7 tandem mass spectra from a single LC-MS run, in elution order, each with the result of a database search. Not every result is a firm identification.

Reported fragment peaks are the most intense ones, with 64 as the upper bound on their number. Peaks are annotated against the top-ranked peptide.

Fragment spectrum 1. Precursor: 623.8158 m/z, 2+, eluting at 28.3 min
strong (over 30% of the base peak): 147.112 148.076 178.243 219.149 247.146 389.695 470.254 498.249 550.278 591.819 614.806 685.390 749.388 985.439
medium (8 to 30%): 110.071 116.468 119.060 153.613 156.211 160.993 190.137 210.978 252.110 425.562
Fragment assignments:
y1	147.112
y7	749.388
y10++	550.278
b2	247.146
b4	498.249
y7-CH4SO	685.390
a2	219.149
a4	470.254
precursor-CH4SO++	591.819
precursor-H2O++	614.806
immonium H	110.071
Top candidate: FVNHPSM(ox)ATVK, 0.70; alternatively anything else, 0.30

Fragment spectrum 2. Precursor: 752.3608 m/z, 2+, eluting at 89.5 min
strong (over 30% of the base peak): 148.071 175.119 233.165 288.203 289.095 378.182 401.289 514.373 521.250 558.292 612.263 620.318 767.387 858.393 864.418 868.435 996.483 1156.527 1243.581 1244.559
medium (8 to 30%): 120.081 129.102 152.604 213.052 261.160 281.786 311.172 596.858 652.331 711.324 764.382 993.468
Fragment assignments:
y3	378.182
y8	864.418
y9	993.468
y10	1156.527
y11	1243.581
b2	261.160
y1-H2O	129.102
a2	233.165
immonium F	120.081
Top candidate: LFSYESTNAIC(cam)AK, 0.90

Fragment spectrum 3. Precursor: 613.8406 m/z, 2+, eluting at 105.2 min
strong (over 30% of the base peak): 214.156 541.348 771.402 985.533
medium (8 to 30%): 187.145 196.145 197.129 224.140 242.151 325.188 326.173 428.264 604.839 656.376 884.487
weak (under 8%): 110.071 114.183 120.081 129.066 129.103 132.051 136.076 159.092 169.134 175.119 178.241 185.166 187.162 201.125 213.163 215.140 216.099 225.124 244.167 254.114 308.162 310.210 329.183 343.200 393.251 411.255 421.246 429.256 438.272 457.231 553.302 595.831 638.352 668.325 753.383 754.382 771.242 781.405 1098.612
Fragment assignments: no ion series assigned
Top candidate: unknown

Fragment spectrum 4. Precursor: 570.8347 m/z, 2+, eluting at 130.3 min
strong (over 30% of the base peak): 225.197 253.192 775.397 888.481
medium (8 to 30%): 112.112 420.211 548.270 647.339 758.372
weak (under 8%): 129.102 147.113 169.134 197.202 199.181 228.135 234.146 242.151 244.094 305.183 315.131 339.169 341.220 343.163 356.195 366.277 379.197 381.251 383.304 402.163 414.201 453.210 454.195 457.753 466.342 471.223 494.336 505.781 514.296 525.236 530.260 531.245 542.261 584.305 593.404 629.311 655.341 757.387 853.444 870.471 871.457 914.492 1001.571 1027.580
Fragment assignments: no ion series assigned
Top candidate: no reliable match

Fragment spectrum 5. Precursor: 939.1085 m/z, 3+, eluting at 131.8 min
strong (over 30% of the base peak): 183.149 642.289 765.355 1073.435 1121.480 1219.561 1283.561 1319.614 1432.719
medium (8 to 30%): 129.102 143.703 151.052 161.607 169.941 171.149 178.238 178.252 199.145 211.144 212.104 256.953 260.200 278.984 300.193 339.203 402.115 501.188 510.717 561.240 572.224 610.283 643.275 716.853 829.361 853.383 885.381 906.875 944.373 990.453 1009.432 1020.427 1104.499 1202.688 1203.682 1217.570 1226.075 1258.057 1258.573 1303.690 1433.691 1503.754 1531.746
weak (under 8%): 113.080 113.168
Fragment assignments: no ion series assigned
Top candidate: unknown

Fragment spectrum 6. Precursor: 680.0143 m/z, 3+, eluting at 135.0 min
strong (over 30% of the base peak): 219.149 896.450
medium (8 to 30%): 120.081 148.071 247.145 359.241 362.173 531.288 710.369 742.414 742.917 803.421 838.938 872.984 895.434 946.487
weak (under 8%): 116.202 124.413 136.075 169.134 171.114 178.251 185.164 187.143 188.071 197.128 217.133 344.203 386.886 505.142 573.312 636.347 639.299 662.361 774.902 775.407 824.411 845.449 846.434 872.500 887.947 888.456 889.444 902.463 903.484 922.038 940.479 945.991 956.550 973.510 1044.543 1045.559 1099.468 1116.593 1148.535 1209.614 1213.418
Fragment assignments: no ion series assigned
Top candidate: unidentified

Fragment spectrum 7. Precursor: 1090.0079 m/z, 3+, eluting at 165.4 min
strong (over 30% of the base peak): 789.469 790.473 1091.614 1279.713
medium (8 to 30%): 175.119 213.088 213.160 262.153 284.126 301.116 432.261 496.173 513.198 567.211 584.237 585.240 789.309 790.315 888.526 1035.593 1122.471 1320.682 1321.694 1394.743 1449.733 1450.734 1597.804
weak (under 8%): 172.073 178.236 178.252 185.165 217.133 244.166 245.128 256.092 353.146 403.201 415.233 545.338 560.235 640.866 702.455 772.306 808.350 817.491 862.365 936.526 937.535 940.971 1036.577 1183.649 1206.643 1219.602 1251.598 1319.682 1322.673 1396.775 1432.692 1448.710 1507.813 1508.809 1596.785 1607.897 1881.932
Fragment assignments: no ion series assigned
Top candidate: no reliable match

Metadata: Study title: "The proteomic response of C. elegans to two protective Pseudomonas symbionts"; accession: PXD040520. Sample species: Caenorhabditis elegans. The sample: material: whole body; genotype: wild type; treatment: Escherichia coli OP50 (control); time: 12 h post L4 (young adult); medium: peptone-free medium plates. Digested with trypsin. Fragment spectra were generated by HCD and measured on Orbitrap Fusion Lumos.